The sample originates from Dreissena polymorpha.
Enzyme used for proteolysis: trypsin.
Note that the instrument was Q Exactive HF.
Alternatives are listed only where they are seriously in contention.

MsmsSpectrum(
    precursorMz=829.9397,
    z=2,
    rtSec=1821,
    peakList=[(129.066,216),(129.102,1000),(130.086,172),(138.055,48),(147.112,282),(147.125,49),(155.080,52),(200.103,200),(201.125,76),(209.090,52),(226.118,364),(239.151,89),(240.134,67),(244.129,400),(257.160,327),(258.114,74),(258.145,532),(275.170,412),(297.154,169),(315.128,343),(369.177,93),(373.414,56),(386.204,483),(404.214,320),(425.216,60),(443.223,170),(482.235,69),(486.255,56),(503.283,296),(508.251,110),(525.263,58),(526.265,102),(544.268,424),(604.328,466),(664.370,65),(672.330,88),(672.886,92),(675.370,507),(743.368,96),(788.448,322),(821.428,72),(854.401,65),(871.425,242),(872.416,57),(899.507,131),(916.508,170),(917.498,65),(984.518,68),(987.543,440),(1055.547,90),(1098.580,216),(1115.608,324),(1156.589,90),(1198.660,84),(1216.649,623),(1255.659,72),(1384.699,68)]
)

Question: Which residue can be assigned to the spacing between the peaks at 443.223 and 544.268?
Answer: The gap equals 101.045 and corresponds to threonine (T), which has a residue mass of 101.048.

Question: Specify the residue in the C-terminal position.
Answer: It is lysine (K).

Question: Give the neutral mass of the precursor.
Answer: 1657.865 Da [(m/z − 1.00728) × 2].

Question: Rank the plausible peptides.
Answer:
1. GAADKTQAQIATVEQK (99%)

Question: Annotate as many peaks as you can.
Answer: b_2 (129.066), y_1-H2O (129.102), y_1-NH3 (130.086), y_1 (147.112), b_3 (200.103), int TV (201.125), int DK (244.129), y_2-H2O (257.160), y_2-NH3 (258.145), y_2 (275.170), b_4 (315.128), y_3-H2O (386.204), y_3 (404.214), b_5-H2O (425.216), b_5 (443.223), y_4-NH3 (486.255), y_4 (503.283), b_6-H2O (526.265), b_6 (544.268), y_5 (604.328), y_12-NH3 2+ (664.370), b_7 (672.330), y_12 2+ (672.886), y_6 (675.370), b_8 (743.368), y_7 (788.448), precursor-NH3 2+ (821.428), b_9-NH3 (854.401), b_9 (871.425), y_8 (916.508), b_10 (984.518), y_9 (987.543), b_11 (1055.547), y_10-NH3 (1098.580), y_10 (1115.608), b_12 (1156.589), y_11 (1216.649), b_13 (1255.659), b_14 (1384.699)

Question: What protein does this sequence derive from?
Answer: C1q domain-containing protein (DPMN_185271, A0A9D4DLV8), residues 52 to 67.

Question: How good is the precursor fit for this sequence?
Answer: Theoretical m/z = 829.9390, thus error = +0.8 ppm.

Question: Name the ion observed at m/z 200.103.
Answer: m/z 200.103 is due to b_3, that is, the first 3 residues (GAA), charge 1+.

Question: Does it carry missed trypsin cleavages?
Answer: 1, namely after K5.